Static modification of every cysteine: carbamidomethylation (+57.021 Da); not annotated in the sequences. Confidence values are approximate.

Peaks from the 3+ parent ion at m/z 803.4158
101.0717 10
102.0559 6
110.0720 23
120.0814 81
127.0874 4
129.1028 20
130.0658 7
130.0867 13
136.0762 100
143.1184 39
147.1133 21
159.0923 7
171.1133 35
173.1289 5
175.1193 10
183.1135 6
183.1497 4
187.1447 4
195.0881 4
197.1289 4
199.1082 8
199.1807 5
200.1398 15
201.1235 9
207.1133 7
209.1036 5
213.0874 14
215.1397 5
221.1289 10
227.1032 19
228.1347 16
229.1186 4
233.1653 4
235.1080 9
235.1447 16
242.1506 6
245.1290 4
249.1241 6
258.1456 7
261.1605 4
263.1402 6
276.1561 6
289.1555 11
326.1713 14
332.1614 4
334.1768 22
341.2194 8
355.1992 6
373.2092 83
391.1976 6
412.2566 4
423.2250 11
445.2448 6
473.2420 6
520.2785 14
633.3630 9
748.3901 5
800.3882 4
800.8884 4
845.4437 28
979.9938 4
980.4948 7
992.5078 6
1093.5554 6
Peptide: VAYVQLAHGQTFTFPDLFPEK
Match confidence: very high
Could also be: nothing close
Mods: none; Elemental formula: C115H166N26O31; Intensity explained: 90%; Backbone bonds with an ion: 11 of 20; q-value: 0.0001; From protein: Large ribosomal subunit protein uL23m (MRPL23, Q16540); Organism: Homo sapiens; Observed mass: 2407.226 Da; Stretches of unproven order: V1-A2, V4-F12
What each peak is: imm Q 101.0717; imm E 102.0559; imm H 110.0720; imm F 120.0814; y1-H2O+ 129.1028; y1-NH3+ 130.0867; imm Y 136.0762; a2+ 143.1184; y1+ 147.1133; b2+ 171.1133; internal HG 195.0881; internal PE-CO 199.1082; internal VQ-CO 200.1398; internal DL-CO 201.1235; internal AY-CO 207.1133; internal AH 209.1036; internal PD 213.0874; internal TF-CO 221.1289; internal PE 227.1032; internal VQ 228.1347; internal DL 229.1186; internal LF-CO 233.1653; internal AY 235.1080; internal YV-CO 235.1447; internal QL 242.1506; internal FP 245.1290; internal TF 249.1241; y2-H2O+ 258.1456; internal LF 261.1605; internal YV 263.1402; y2+ 276.1561; internal PDL 326.1713; b3+ 334.1768; internal VQL 341.2194; y3-H2O+ 355.1992; y3+ 373.2092; internal YVQ 391.1976; internal VQLA 412.2566; y7++ 423.2250; internal FPDL 473.2420; y4+ 520.2785; y5+ 633.3630; y6+ 748.3901; y7+ 845.4437; y17-NH3++ 979.9938; y17-NH3++ isotope 980.4948; y8+ 992.5078; y9+ 1093.5554

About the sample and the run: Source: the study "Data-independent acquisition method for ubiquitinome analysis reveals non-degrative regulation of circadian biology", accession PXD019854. Sample origin: Homo sapiens. Recorded for this sample: strain: U2OS; material: cells; treatment: MG132 (proteasome inhibitor); dose: 10 µM; time: 4 h; medium: DMEM with 10% fetal bovine serum; extract: diGly (K-ε-GG) antibody enrichment; fraction: pool P1. Enzymatic digestion was performed using trypsin. Recorded with HCD fragmentation (instrument: Q Exactive).